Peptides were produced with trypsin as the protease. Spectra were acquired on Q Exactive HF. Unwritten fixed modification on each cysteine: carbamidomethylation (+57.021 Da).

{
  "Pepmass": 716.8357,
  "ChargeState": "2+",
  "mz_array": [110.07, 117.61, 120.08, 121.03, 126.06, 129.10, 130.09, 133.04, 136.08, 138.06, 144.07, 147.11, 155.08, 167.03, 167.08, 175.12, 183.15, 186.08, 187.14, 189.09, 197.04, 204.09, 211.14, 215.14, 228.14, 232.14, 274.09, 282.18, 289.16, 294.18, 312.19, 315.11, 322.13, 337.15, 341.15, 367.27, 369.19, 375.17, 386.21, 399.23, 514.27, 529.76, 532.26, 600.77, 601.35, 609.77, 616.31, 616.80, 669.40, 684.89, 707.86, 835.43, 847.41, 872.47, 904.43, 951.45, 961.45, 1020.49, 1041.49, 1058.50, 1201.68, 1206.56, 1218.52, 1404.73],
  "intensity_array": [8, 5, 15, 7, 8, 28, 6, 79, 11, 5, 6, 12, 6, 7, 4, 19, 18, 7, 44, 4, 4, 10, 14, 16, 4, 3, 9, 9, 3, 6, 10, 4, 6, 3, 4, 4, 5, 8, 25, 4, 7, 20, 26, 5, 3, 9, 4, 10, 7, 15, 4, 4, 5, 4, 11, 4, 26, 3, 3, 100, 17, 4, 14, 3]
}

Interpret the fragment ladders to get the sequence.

Precursor m/z = 716.8357, charge = 2+, neutral mass = 1431.657 Da.

y ions read from the C-terminal end; the starting point is water plus a proton (19.018):
y1 175.12: +156.10 = R
y2 289.16: +114.04 = N
y3 386.21: +97.05 = P
y4 514.27: +128.06 = Q
y ion 847.41: +333.14 = a gap (could be F + W, in either order)
y ion 904.43: +57.02 = G
y ion 961.45: +57.02 = G
y ion 1058.50: +97.05 = P
y ion 1218.52: +160.02 = C(+57.02)
The whole peptide (MH+) lies 214.14 above the last y ion, matching a gap (could be L/I + T, in either order)

Stepping through the b ions from the N-terminus, beginning from a proton (1.007):
b2 215.14: +214.13 = a gap (could be L/I + T, in either order)
b3 375.17: +160.03 = C(+57.02)

The steps fix (214.13 Da)CPGG(333.14 Da)QPNR, where a mass stands for residues that they leave open.

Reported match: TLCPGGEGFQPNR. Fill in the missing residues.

TL accounts for the 214.13 gap (calc. 214.132).
EGF accounts for the 333.14 gap (calc. 333.132).
The peptide's calculated mass is 1431.656 Da.

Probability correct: 0.99
Labelled peaks: 120.08 is immonium F, 133.04 is immonium C(cam), 155.08 is int PG, 175.12 is y1, 187.14 is a2, 215.14 is b2, 289.16 is y2, 315.11 is int CPG, 341.15 is int PGGE, 369.19 is y3-NH3, 375.17 is b3, 386.21 is y3, 514.27 is y4, 529.76 is y10++, 600.77 is y11-H2O++, 609.77 is y11++, 847.41 is y7, 904.43 is y8, 961.45 is y9, 1041.49 is y10-NH3, 1058.50 is y10, 1218.52 is y11